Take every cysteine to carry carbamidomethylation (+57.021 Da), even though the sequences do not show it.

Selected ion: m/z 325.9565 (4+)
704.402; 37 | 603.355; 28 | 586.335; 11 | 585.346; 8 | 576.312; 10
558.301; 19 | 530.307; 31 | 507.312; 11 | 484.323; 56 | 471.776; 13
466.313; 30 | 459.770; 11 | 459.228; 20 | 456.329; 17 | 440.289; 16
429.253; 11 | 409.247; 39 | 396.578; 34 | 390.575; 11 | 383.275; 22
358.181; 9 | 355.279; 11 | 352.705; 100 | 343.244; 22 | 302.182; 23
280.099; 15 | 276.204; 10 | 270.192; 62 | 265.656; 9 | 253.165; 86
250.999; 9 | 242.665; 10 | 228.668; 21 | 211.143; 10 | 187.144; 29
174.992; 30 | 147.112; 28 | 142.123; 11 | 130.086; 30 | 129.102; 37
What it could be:
- IRITLTSRNVK [high]
PTMs: none
Calculated mass: 1299.7987 Da
Mass error: -1.4 ppm
Share of listed intensity explained: 72%
Species: Homo sapiens
Observed mass: 1299.797 Da
Assignments: y1+ = 147.11, y5+ = 603.36, y5++ = 302.18, y6+ = 704.40, y6++ = 352.71, y7++ = 409.25, y8++ = 459.77, y10+++ = 396.58, b2+ = 270.19, b3+ = 383.28, b4+ = 484.32, b4++ = 242.67, y1-H2O+ = 129.10, y1-NH3+ = 130.09, y5-H2O+ = 585.35, y5-NH3+ = 586.34, y9-H2O++ = 507.31, b2-NH3+ = 253.17, b4-H2O+ = 466.31, a3+ = 355.28, a4+ = 456.33, internal SRN = 358.18, internal TSRN = 459.23

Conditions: Sampled organism(s): Homo sapiens. Proteolytic enzyme: trypsin. Fragmentation mode: HCD.